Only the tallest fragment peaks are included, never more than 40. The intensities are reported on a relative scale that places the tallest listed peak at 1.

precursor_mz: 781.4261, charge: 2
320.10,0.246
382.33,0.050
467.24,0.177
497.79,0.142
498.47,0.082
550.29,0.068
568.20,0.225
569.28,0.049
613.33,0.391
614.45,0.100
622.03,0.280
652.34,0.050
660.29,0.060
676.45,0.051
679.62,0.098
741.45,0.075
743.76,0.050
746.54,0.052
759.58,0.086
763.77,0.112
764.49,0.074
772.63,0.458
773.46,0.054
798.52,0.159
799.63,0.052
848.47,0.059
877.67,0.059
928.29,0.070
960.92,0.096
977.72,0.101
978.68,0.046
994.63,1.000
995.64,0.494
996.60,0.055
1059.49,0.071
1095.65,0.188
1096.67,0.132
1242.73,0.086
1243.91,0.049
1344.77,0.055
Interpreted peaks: 613.33 (y6), 741.45 (y7 +K), 798.52 (y8 +G), 994.63 (y10 +PV), 497.79 (y10++), 1095.65 (y11 +T), 1242.73 (y12 +F), 622.03 (y12++), 679.62 (y13++ +D), 320.10 (b2 +(cam)-FD), 467.24 (b3 +F), 568.20 (b4 +T), 764.49 (b6 +PV), 1344.77 (b12), 550.29 (b4-H2O), 772.63 (precursor-H2O++), 569.28 (b4 isotope), 614.45 (y6 isotope), 799.63 (y8 isotope), 995.64 (y10 isotope), 1096.67 (y11 isotope), 1243.91 (y12 isotope)
ID: (cam)-FDFTPVGKPANIAK
ID confidence: probable
Mods: carbamidomethylation on the N-terminus | Molecular formula: C73H112N18O20 | Theoretical neutral mass: 1560.8300 Da | Share of listed intensity explained: 79% | Bonds covered: 8 of 13 | Source protein: Ribonuclease J 1 (rnj1, Q99V09) | Location: 167-180 | Precursor neutral mass: 1560.838 Da | Residues whose order the peaks leave open: P5-V6, P9-I12, A13-K14

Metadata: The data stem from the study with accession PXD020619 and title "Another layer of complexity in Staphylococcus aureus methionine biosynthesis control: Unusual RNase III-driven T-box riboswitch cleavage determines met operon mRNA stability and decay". The sample material stems from Staphylococcus aureus subsp. aureus str. Newman. Conditions of this sample: strain: Newman; material: cells; medium: chemically defined medium without methionine; treatment: methionine addition after methionine deprivation; dose: 10 mM methionine; time: 240 min after methionine addition; method: Orbitrap Elite, label-free. The digest was prepared with trypsin. Fragmentation was done with CID. Fragments were measured at unit resolution, so match them within 0.5 m/z.